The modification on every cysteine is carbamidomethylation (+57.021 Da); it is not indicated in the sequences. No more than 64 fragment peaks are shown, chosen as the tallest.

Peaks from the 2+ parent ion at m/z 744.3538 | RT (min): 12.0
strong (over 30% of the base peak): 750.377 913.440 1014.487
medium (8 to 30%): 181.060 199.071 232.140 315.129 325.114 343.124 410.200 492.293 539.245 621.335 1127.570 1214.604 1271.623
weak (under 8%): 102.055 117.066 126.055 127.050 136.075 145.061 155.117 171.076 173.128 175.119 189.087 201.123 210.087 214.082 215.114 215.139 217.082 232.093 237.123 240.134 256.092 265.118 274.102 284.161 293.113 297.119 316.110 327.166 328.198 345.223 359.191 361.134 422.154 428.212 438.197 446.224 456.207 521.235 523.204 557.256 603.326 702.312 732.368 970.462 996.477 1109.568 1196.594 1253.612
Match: ESGSLTYEEFLGR (confident)
Explained intensity: 82%; Observed mass: 1486.693 Da; Residues the ladder does not order: E1-S2
Assignments: y(1) +R = 175.12, y(2) +G = 232.14, y(3) +L = 345.22, y(4) +F = 492.29, y(5) +E = 621.34, y(6) +E = 750.38, y(7) +Y = 913.44, y(8) +T = 1014.49, y(9) +L = 1127.57, y(10) +S = 1214.60, y(11) +G = 1271.62, b(2) +ES = 217.08, b(3) +G = 274.10, b(4) +S = 361.13, y(2)-NH3 = 215.11, y(3)-NH3 = 328.20, y(5)-H2O = 603.33, y(6)-H2O = 732.37, y(8)-H2O = 996.48, y(9)-H2O = 1109.57, y(10)-H2O = 1196.59, y(11)-H2O = 1253.61, b(2)-H2O = 199.07, b(3)-H2O = 256.09, b(4)-H2O = 343.12, b(5)-H2O = 456.21, b(6)-H2O = 557.26, a(1) = 102.06, a(2) = 189.09, internal-SG-CO = 117.07, internal-SG-H2O = 127.05, internal-SG = 145.06, internal-SL-CO = 173.13, internal-SL = 201.12, internal-SGS-H2O = 214.08, internal-LT = 215.14, internal-SGS = 232.09, internal-TY-CO = 237.12, internal-TY = 265.12, internal-YE = 293.11, internal-GSLT = 359.19, internal-YEE = 422.15, internal-TYEE = 523.20, Y immonium = 136.08

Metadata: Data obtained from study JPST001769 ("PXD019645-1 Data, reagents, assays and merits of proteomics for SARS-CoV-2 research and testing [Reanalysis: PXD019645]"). The proteins underwent trypsin digestion. The spectra were recorded on Orbitrap Fusion Lumos.